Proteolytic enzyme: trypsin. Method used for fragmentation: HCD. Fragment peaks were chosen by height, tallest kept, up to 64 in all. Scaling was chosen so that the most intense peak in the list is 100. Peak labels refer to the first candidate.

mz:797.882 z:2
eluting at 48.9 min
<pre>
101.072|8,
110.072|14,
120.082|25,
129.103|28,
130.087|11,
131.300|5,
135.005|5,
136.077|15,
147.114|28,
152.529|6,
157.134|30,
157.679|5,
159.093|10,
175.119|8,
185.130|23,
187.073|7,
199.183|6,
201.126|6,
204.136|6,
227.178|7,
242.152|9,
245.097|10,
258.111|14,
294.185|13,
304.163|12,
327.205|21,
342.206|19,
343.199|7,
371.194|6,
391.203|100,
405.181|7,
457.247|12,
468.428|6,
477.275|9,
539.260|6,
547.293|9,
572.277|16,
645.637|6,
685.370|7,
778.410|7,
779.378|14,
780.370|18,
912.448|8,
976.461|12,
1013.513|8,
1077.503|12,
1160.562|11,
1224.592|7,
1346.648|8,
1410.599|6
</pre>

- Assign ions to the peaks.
  y1 +K = 147.114, y3 +PM[+15.9949] = 391.203, y5 +GV = 547.293, y8 +NWE = 976.461, y9 +T = 1077.503, y9++ = 539.260, y10 +F = 1224.592, b2 +IA = 185.130, b3 +G = 242.152, b4 +E = 371.194, y1-H2O = 129.103, y1-NH3 = 130.087, y3-CH4SO = 327.205, y9-CH4SO = 1013.513, y12-CH4SO = 1346.648, a2 = 157.134, a4 = 343.199, internal GE = 187.073, internal PM[+15.9949] = 245.097, internal AGE = 258.111, internal AGEF = 405.181, immonium F = 120.082, immonium W = 159.093

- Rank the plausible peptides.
  #1 IAGEFTNWEGVPM[+15.9949]K, probability 0.99

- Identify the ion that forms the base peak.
  Ion: y3. m/z: 391.203. Corresponds to the last 3 residues (PMK), charge 1+.

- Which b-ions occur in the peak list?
  b2, b3 and b4.